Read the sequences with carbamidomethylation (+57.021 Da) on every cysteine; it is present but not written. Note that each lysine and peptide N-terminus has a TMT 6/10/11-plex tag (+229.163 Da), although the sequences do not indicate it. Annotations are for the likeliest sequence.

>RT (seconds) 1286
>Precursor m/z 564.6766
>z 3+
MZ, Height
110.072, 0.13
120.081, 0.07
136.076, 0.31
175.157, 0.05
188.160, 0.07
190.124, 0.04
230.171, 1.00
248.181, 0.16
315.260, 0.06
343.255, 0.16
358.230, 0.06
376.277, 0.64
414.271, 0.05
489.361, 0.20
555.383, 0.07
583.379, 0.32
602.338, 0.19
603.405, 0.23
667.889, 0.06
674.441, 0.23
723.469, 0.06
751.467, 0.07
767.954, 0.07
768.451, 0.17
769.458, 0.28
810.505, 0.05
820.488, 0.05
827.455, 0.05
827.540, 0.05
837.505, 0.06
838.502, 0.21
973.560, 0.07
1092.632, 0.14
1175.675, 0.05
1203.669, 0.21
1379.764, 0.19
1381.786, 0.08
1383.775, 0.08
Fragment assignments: 376.28 y1 +K, 489.36 y2 +I, 603.41 y3 +N, 674.44 y4 +A, 837.51 y5 +Y, 1092.63 y8 +PAS, 343.26 b1 +L, 1203.67 b9, 602.34 b9++, 583.38 b3-NH3, 751.47 b5-NH3, 838.50 b6-NH3, 315.26 a1, 1175.68 a9, 136.08 imm. Y, 230.17 tag ion
Likeliest peptide: LTRPASYANIK
Assignment confidence: 99%
Alternatives: nothing close
Modifications: only the fixed ones; Share of listed intensity explained: 67%; Species: Danio rerio; Neutral mass: 1691.008 Da

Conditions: Sample: Danio rerio. Conditions of this sample: material: testis; time: 21 days exposure. Peptides were produced with trypsin as the protease. Mass spectrometer: Q Exactive.